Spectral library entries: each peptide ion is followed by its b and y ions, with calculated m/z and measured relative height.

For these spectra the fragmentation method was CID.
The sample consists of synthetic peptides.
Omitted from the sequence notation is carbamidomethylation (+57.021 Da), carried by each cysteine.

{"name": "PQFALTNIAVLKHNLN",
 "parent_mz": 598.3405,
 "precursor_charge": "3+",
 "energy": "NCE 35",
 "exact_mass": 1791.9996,
 "msms": [[226.119, 10, "b2"], [369.716, 2, "y6(2+)"], [373.187, 4, "b3"], [419.251, 3, "y7(2+)"], [444.224, 3, "b4"], [454.769, 3, "y8(2+)"], [497.247, 5, "y4"], [511.311, 4, "y9(2+)"], [557.308, 5, "b5"], [568.333, 2, "y10(2+)"], [618.857, 10, "y11(2+)"], [625.342, 7, "y5"], [658.356, 2, "b6"], [675.399, 9, "y12(2+)"], [710.917, 19, "y13(2+)"], [717.417, 4, "b13(2+)"], [738.426, 10, "y6"], [772.399, 12, "b7"], [774.438, 9, "b14(2+)"], [784.451, 100, "y14(2+)"], [830.980, 6, "b15(2+)"], [837.494, 9, "y7"], [848.481, 10, "y15(2+)"], [885.483, 4, "b8"], [908.531, 8, "y8"], [956.520, 4, "b9"], [1055.588, 2, "b10"]]}

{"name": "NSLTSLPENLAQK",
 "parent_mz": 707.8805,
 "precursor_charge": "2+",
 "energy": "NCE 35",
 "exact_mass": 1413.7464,
 "msms": [[315.166, 6, "b3"], [346.208, 3, "y3"], [416.214, 6, "b4"], [459.293, 1, "y4"], [503.246, 1, "b5"], [573.336, 2, "y5"], [607.343, 6, "y11(2+)"], [616.330, 17, "b6"], [799.431, 100, "y7"], [912.515, 11, "y8"], [999.547, 19, "y9"], [1069.552, 3, "b10"], [1100.595, 18, "y10"], [1140.589, 2, "b11"], [1213.679, 1, "y11"], [1268.648, 2, "b12"]]}

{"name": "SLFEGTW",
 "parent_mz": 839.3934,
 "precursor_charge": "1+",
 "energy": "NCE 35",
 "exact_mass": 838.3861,
 "msms": [[306.145, 4, "y2"], [348.192, 5, "b3"], [363.166, 3, "y3"], [477.234, 23, "b4"], [492.209, 23, "y4"], [534.256, 14, "b5"], [635.304, 100, "b6"], [639.277, 55, "y5"]]}

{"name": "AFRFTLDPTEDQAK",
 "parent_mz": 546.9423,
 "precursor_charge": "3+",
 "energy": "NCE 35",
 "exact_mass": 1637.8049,
 "msms": [[173.608, 1, "y3(2+)"], [219.113, 3, "b2"], [346.208, 8, "y3"], [368.711, 6, "b6(2+)"], [375.214, 4, "b3"], [394.693, 100, "y7(2+)"], [426.224, 64, "b7(2+)"], [452.206, 26, "y8(2+)"], [461.235, 9, "y4"], [474.751, 10, "b8(2+)"], [508.748, 6, "y9(2+)"], [522.282, 10, "b4"], [525.274, 13, "b9(2+)"], [559.272, 2, "y10(2+)"], [590.278, 14, "y5"], [623.330, 8, "b5"], [632.806, 2, "y11(2+)"], [647.309, 4, "b11(2+)"], [691.326, 11, "y6"], [710.857, 4, "y12(2+)"], [711.338, 7, "b12(2+)"], [736.414, 30, "b6"], [746.857, 6, "b13(2+)"], [784.391, 1, "y13(2+)"], [788.378, 29, "y7"], [851.441, 83, "b7"], [903.405, 6, "y8"]]}

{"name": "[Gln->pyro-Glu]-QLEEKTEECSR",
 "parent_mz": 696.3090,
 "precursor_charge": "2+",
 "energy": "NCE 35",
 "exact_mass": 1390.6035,
 "msms": [[225.123, 2, "b2"], [262.151, 2, "y2"], [354.166, 5, "b3"], [422.182, 18, "y3"], [455.208, 14, "y7(2+)"], [483.209, 3, "b4"], [519.730, 21, "y8(2+)"], [551.224, 26, "y4"], [584.251, 4, "y9(2+)"], [611.304, 3, "b5"], [680.267, 38, "y5"], [712.351, 9, "b6"], [781.315, 100, "y6"], [841.394, 5, "b7"], [909.409, 20, "y7"], [970.436, 4, "b8"], [1038.452, 5, "y8"]]}

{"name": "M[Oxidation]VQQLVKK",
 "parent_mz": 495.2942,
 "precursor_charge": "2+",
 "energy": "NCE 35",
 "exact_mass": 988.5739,
 "msms": [[147.113, 21, "y1"], [247.111, 21, "b2"], [275.208, 43, "y2"], [308.213, 21, "y5(2+)"], [372.242, 14, "y6(2+)"], [374.276, 29, "y3"], [375.170, 21, "b3"], [422.241, 7, "b7(2+)"], [487.360, 64, "y4"], [503.228, 7, "b4"], [615.419, 36, "y5"], [616.312, 50, "b5"], [715.381, 71, "b6"], [743.477, 100, "y6"], [842.546, 14, "y7"], [843.476, 21, "b7"]]}

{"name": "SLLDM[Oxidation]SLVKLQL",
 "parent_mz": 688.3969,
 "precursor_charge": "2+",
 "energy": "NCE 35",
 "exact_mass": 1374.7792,
 "msms": [[201.123, 1, "b2"], [260.160, 12, "y2"], [314.207, 3, "b3"], [373.245, 17, "y3"], [429.234, 4, "b4"], [501.340, 73, "y4"], [502.278, 34, "b9(2+)"], [531.797, 1, "y9(2+)"], [558.820, 30, "b10(2+)"], [576.270, 6, "b5"], [588.339, 19, "y10(2+)"], [600.408, 28, "y5"], [622.850, 100, "b11(2+)"], [644.881, 7, "y11(2+)"], [663.302, 5, "b6"], [713.492, 7, "y6"], [776.386, 13, "b7"], [800.524, 8, "y7"], [875.454, 59, "b8"], [947.559, 6, "y8"], [1003.549, 37, "b9"], [1062.586, 8, "y9"], [1116.633, 60, "b10"], [1175.670, 2, "y10"], [1244.692, 2, "b11"]]}

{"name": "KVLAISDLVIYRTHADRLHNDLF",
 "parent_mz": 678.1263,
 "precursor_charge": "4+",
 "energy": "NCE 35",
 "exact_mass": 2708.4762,
 "msms": [[279.170, 3, "y2"], [412.292, 1, "b4"], [420.763, 1, "b8(2+)"], [498.924, 3, "y12(3+)"], [525.376, 3, "b5"], [537.319, 1, "b14(3+)"], [590.973, 4, "y14(3+)"], [599.340, 3, "b16(3+)"], [623.995, 4, "y15(3+)"], [645.299, 3, "y5"], [651.374, 1, "b17(3+)"], [661.690, 26, "y16(3+)"], [669.831, 4, "y11(2+)"], [700.032, 1, "y17(3+)"], [727.435, 12, "b7"], [729.043, 12, "y18(3+)"], [734.755, 3, "b19(3+)"], [736.945, 1, "b13(2+)"], [747.882, 4, "y12(2+)"], [766.738, 10, "y19(3+)"], [772.769, 16, "b20(3+)"], [790.417, 25, "y20(3+)"], [805.475, 21, "b14(2+)"], [811.112, 100, "b21(3+)"], [840.519, 9, "b8"], [840.993, 3, "b15(2+)"], [848.806, 49, "b22(3+)"], [861.134, 57, "y22(3+)"], [885.955, 25, "y14(2+)"], [898.507, 4, "b16(2+)"], [914.484, 1, "y7"], [935.490, 13, "y15(2+)"], [939.587, 3, "b9"], [992.032, 4, "y16(2+)"], [1049.545, 3, "y17(2+)"], [1093.061, 12, "y18(2+)"], [1149.603, 6, "y19(2+)"], [1185.122, 9, "y20(2+)"]]}

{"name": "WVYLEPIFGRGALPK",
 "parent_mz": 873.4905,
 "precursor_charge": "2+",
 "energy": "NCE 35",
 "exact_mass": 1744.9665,
 "msms": [[286.155, 5, "b2"], [357.250, 2, "y3"], [428.287, 1, "y4"], [449.218, 9, "b3"], [485.308, 2, "y5"], [528.322, 10, "y10(2+)"], [562.302, 4, "b4"], [592.843, 5, "y11(2+)"], [631.340, 2, "b10(2+)"], [641.409, 2, "y6"], [649.385, 4, "y12(2+)"], [659.851, 2, "b11(2+)"], [691.345, 13, "b5"], [695.369, 3, "b12(2+)"], [698.431, 10, "y7"], [730.917, 46, "y13(2+)"], [751.911, 3, "b13(2+)"], [780.451, 6, "y14(2+)"], [788.398, 4, "b6"], [800.438, 3, "b14(2+)"], [845.499, 25, "y8"], [901.482, 2, "b7"], [958.583, 4, "y9"], [1048.550, 2, "b8"], [1055.636, 100, "y10"], [1184.679, 21, "y11"], [1261.673, 3, "b10"], [1297.763, 9, "y12"], [1389.731, 4, "b12"], [1460.826, 8, "y13"], [1502.815, 37, "b13"]]}

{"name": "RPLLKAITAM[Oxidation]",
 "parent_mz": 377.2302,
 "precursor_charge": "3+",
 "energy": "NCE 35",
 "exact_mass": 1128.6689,
 "msms": [[166.053, 36, "y1"], [237.090, 8, "y2"], [254.161, 3, "b2"], [304.716, 1, "b5(2+)"], [338.138, 15, "y3"], [340.234, 5, "b6(2+)"], [367.245, 11, "b3"], [396.776, 34, "b7(2+)"], [438.765, 6, "y8(2+)"], [447.300, 11, "b8(2+)"], [451.222, 3, "y4"], [480.329, 12, "b4"], [482.819, 100, "b9(2+)"], [522.259, 1, "y5"], [608.424, 3, "b5"], [650.354, 2, "y6"]]}

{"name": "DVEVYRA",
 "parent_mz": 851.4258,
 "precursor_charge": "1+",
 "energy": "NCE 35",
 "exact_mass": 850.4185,
 "msms": [[344.145, 6, "b3"], [409.219, 1, "y3"], [443.214, 5, "b4"], [508.288, 18, "y4"], [606.277, 2, "b5"], [637.330, 2, "y5"], [736.399, 100, "y6"], [762.378, 20, "b6"]]}

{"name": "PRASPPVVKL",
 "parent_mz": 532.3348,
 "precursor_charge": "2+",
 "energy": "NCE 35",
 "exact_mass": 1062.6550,
 "msms": [[254.161, 2, "b2"], [255.145, 1, "b5(2+)"], [260.197, 21, "y2"], [303.672, 7, "b6(2+)"], [353.206, 5, "b7(2+)"], [359.265, 8, "y3"], [402.740, 7, "b8(2+)"], [412.230, 4, "b4"], [458.334, 4, "y4"], [466.787, 18, "b9(2+)"], [483.808, 2, "y9(2+)"], [509.283, 4, "b5"], [652.439, 2, "y6"], [705.404, 53, "b7"], [804.473, 100, "b8"], [810.508, 2, "y8"], [932.568, 2, "b9"]]}

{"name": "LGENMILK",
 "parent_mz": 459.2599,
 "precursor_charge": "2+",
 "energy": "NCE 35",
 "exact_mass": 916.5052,
 "msms": [[147.113, 10, "y1"], [171.113, 19, "b2"], [260.197, 21, "y2"], [300.155, 6, "b3"], [373.281, 10, "y3"], [374.207, 4, "y6(2+)"], [402.718, 1, "y7(2+)"], [414.198, 3, "b4"], [504.321, 8, "y4"], [545.239, 5, "b5"], [618.364, 32, "y5"], [658.323, 11, "b6"], [747.407, 63, "y6"], [771.407, 16, "b7"], [804.428, 100, "y7"]]}

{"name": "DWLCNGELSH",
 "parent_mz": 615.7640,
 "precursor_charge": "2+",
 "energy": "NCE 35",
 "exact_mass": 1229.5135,
 "msms": [[243.109, 10, "y2"], [271.632, 14, "y5(2+)"], [302.114, 62, "b2"], [328.654, 12, "y6(2+)"], [356.193, 20, "y3"], [408.669, 8, "y7(2+)"], [415.198, 30, "b3"], [465.211, 32, "y8(2+)"], [485.235, 32, "y4"], [542.257, 30, "y5"], [558.251, 54, "y9(2+)"], [575.228, 40, "b4"], [656.300, 42, "y6"], [689.271, 28, "b5"], [746.293, 12, "b6"], [816.331, 100, "y7"], [875.335, 12, "b7"], [929.415, 90, "y8"], [988.419, 8, "b8"], [1075.451, 20, "b9"]]}